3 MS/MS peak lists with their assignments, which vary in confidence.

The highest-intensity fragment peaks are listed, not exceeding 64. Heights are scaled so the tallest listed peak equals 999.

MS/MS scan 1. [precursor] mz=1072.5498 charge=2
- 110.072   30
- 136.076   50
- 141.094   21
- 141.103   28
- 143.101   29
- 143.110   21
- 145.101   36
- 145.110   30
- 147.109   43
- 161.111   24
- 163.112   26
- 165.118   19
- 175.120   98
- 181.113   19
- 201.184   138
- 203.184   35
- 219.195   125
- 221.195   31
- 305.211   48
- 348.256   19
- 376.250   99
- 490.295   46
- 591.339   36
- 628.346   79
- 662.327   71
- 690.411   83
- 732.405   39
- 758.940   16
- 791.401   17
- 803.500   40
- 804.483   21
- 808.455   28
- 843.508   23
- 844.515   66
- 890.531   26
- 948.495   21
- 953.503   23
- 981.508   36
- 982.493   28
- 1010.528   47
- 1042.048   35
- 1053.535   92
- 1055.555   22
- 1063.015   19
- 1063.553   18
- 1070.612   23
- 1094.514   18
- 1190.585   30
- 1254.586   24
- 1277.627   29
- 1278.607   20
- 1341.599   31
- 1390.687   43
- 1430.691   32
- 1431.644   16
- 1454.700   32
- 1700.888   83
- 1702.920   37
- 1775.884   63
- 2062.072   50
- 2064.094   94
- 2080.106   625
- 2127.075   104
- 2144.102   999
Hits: {"(+304.21)-ANTVLSGGTTM(+15.99)YPGIADR": "99%"}
Modifications: an iTRAQ 8-plex tag on the N-terminus and oxidation on M11
Mass error: -1.7 ppm
Residues whose order the peaks leave open: G7-M11, P13-D17
Fragment ions:
mz,ion
175.12,y1
628.35,y6
791.40,y7
1254.59,y12
1341.60,y13
1454.70,y14
376.25,b1
490.30,b2
591.34,b3
690.41,b4
803.50,b5
890.53,b6
1190.59,y12-CH4SO
348.26,a1
1063.55,p-H2O++
2144.10,p
136.08,imm Y
305.21,intact tag

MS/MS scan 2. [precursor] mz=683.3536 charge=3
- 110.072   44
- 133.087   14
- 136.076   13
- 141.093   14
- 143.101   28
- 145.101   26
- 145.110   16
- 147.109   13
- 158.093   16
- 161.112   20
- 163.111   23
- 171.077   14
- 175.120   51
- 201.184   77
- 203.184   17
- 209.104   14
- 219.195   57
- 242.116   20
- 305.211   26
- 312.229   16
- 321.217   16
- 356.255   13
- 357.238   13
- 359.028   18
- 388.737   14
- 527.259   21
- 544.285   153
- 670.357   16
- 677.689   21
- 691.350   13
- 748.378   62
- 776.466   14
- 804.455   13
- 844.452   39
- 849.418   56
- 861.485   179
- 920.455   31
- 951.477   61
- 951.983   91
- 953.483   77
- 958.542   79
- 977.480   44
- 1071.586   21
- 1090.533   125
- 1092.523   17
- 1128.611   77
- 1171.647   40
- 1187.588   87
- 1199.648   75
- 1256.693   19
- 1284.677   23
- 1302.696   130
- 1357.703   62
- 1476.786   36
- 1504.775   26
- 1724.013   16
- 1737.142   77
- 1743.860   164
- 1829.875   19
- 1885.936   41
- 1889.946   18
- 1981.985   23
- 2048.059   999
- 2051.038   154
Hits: {"(+304.21)-GARGSAGPP(+15.99)GATGFP(+15.99)GAAGR": "75%"}
Fragment ions:
mz,ion
175.12,y1
544.29,y6
691.35,y7
748.38,y8
849.42,y9
920.46,y10
977.48,y11
1090.53,y12
1187.59,y13
804.46,b6
861.49,b7
958.54,b8
1071.59,b9
1128.61,b10
1199.65,b11
1357.70,b13
1504.78,b14
158.09,y1-NH3
527.26,y6-NH3
844.45,b7-NH3
670.36,b13-H2O++
776.47,a6
1171.65,a11
1476.79,a14
677.69,p-NH3+++
2048.06,p
242.12,int(P(+15.99)GA)
305.21,intact tag

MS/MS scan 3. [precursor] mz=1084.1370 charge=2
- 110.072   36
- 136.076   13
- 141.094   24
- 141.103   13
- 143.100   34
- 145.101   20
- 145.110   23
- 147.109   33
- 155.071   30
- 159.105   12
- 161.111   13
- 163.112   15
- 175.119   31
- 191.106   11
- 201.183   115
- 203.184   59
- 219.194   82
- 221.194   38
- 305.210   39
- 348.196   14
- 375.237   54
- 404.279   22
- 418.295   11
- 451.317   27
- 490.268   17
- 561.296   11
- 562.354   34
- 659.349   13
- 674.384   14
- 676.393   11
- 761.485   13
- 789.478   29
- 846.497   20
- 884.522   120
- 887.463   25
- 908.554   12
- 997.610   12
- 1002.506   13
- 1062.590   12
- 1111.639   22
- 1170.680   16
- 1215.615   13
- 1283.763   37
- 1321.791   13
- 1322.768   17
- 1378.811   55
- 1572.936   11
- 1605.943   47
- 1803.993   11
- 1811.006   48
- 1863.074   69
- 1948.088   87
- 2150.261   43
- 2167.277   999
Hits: {"K(+304.21)EGGLGPLNIPLLADVTR": "80%", "(+304.21)-KEGGLGPLNIPLLADVTR": "20%"}
Fragment ions (best match):
mz,ion
175.12,y1
375.24,y3
490.27,y4
561.30,y5
674.38,y6
884.52,y8
997.61,y9
1111.64,y10
1321.79,y12
1378.81,y13
1605.94,y16
562.35,b2
676.39,b4
789.48,b5
846.50,b6
1170.68,b9
1283.76,b10
761.49,a5
2167.28,p

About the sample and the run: The material is from Homo sapiens. Enzyme used for proteolysis: trypsin. Instrument of acquisition: Q Exactive. Charge deconvolution was applied to those fragments whose charge was readable.